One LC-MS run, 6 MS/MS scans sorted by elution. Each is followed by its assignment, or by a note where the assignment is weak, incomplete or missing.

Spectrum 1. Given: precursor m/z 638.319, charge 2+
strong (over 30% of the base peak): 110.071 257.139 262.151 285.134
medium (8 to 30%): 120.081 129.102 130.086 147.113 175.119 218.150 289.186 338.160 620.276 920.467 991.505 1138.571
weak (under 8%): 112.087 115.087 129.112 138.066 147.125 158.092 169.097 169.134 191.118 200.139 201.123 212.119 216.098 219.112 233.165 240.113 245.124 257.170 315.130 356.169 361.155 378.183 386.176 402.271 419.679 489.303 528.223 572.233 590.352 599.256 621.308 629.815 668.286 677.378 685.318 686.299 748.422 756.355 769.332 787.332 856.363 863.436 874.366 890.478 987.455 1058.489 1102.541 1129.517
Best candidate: unknown

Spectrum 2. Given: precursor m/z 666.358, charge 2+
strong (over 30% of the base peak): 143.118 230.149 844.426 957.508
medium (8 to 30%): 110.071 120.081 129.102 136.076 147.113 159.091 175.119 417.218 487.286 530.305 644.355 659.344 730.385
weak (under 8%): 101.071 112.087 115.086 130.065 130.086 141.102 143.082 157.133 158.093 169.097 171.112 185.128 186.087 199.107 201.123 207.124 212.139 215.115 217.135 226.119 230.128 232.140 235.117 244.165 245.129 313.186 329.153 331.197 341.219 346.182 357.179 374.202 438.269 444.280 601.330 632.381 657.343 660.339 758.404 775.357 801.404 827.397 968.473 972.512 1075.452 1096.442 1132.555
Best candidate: QRSLNAEIANGR at M+3
Match probability: 98%
What each peak is: [(175.119, "y1"), (232.140, "y2"), (346.182, "y3"), (417.218, "y4"), (530.305, "y5"), (659.344, "y6"), (730.385, "y7"), (844.426, "y8"), (957.508, "y9"), (158.093, "y1-NH3"), (215.115, "y2-NH3"), (329.153, "y3-NH3"), (357.179, "y7-NH3++"), (827.397, "y8-NH3"), (101.071, "a1"), (112.087, "immonium R-NH3")]

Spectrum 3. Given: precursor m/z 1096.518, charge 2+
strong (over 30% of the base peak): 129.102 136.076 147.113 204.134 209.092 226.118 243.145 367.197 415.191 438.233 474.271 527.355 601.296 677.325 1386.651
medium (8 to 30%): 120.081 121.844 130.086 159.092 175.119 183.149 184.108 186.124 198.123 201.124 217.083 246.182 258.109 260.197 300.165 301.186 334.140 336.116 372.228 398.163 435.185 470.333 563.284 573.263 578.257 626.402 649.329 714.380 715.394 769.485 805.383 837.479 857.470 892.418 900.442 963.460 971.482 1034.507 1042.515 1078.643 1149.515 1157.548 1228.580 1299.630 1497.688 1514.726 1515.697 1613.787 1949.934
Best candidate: DKGDYVQ[+0.9840]AAAEAAGELYAYGK at M+1
Match probability: 75%
Not ruled out: DKGDYVQAAAEAAGELYAYGK at M+2 (10%)
Deamidation and a 13C precursor both add about 1 Da.
What each peak is, taking the likeliest candidate: [(147.113, "y1"), (204.134, "y2"), (367.197, "y3"), (438.233, "y4"), (601.296, "y5"), (714.380, "y6"), (900.442, "y8"), (971.482, "y9"), (1042.515, "y10"), (129.102, "y1-H2O"), (130.086, "y1-NH3"), (186.124, "y2-H2O"), (226.118, "b2-H2O"), (398.163, "b4-H2O"), (258.109, "int. AGE"), (336.116, "int. GDY"), (435.185, "int. GDYV"), (136.076, "immonium Y")]

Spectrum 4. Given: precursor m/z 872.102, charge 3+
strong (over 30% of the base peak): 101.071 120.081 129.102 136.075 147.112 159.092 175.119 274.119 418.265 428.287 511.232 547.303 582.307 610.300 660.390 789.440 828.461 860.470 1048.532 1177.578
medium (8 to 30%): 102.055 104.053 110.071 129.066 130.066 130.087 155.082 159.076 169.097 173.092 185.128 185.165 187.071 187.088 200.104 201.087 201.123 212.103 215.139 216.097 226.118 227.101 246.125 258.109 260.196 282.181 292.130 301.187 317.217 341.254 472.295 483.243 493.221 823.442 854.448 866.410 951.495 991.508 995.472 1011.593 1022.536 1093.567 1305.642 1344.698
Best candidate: KVIMSTYQAASGAGAEGMAELETGIK at M+1
Match probability: 99%
What each peak is: [(147.112, "y1"), (260.196, "y2"), (317.217, "y3"), (418.265, "y4"), (547.303, "y5"), (660.390, "y6"), (789.440, "y7"), (860.470, "y8"), (991.508, "y9"), (1048.532, "y10"), (1177.578, "y11"), (1305.642, "y13"), (341.254, "b3"), (472.295, "b4"), (823.442, "b7"), (951.495, "b8"), (1022.536, "b9"), (1093.567, "b10"), (129.102, "y1-H2O"), (130.087, "y1-NH3"), (201.123, "y4-NH3++"), (129.066, "int. GA"), (159.076, "int. AS"), (173.092, "int. AE-CO"), (187.071, "int. EG"), (200.104, "int. QA"), (201.087, "int. AE"), (216.097, "int. ASG"), (258.109, "int. GAE"), (292.130, "int. YQ"), (101.071, "immonium Q"), (102.055, "immonium E"), (104.053, "immonium M"), (136.075, "immonium Y")]

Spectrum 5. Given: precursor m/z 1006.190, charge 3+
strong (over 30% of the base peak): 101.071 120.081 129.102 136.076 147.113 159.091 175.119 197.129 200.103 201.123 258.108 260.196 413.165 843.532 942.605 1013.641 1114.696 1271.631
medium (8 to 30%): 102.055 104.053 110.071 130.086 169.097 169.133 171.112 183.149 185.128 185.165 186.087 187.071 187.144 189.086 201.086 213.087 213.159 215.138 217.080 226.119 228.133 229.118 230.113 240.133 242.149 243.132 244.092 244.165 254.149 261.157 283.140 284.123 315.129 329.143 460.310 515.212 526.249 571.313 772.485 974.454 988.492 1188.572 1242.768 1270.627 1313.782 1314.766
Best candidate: SEKEKNEETIADAQEAQTAVAQALTVLK at M+1
Match probability: 90%
What each peak is: [(147.113, "y1"), (260.196, "y2"), (460.310, "y4"), (772.485, "y7"), (843.532, "y8"), (942.605, "y9"), (1013.641, "y10"), (1114.696, "y11"), (1313.782, "y13"), (217.080, "b2"), (974.454, "b8"), (1188.572, "b10"), (129.102, "y1-H2O"), (130.086, "y1-NH3"), (189.086, "a2"), (242.149, "int. AVA"), (258.108, "int. ADA"), (315.129, "int. DAQ"), (329.143, "int. AQE"), (101.071, "immonium Q"), (102.055, "immonium E")]

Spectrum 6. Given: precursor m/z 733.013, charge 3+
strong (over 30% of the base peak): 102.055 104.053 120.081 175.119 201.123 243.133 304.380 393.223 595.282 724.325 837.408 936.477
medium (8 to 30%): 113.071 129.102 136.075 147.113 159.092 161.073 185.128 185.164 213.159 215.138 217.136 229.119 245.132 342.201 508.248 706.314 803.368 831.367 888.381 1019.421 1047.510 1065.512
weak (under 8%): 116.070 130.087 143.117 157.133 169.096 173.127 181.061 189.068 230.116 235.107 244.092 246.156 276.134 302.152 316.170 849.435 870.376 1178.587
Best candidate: GM[+15.9949]GGEAGGVVGMLEVIESDFAR
Match probability: 95%
Not ruled out: GMGGEAGGVVGM[+15.9949]LEVIESDFAR (5%)
Too few site-determining ions to place the modification firmly.
What each peak is, taking the likeliest candidate: [(175.119, "y1"), (246.156, "y2"), (393.223, "y3"), (508.248, "y4"), (595.282, "y5"), (724.325, "y6"), (837.408, "y7"), (936.477, "y8"), (1065.512, "y9"), (1178.587, "y10"), (831.367, "b10"), (888.381, "b11"), (1019.421, "b12"), (706.314, "y6-H2O"), (1047.510, "y9-H2O"), (870.376, "b11-H2O"), (803.368, "a10"), (161.073, "int. GM-CO"), (185.164, "int. VI-CO"), (189.068, "int. GM"), (201.123, "int. EV-CO"), (213.159, "int. VI"), (215.138, "int. LE-CO"), (217.136, "int. ML-CO"), (229.119, "int. EV"), (243.133, "int. LE"), (244.092, "int. GGE"), (245.132, "int. ML"), (302.152, "int. GML"), (342.201, "int. LEV"), (102.055, "immonium E"), (104.053, "immonium M"), (120.081, "immonium F")]

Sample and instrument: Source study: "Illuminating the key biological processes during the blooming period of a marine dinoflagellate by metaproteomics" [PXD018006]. Taxonomy: Prorocentrum donghaiense. Sample details: material: cells (field phytoplankton); setting: coastal sea, dinoflagellate bloom area; extract: tryptic peptides, high-pH reversed-phase fraction. The digestion used trypsin. Instrument: Q Exactive HF (fragmentation by HCD).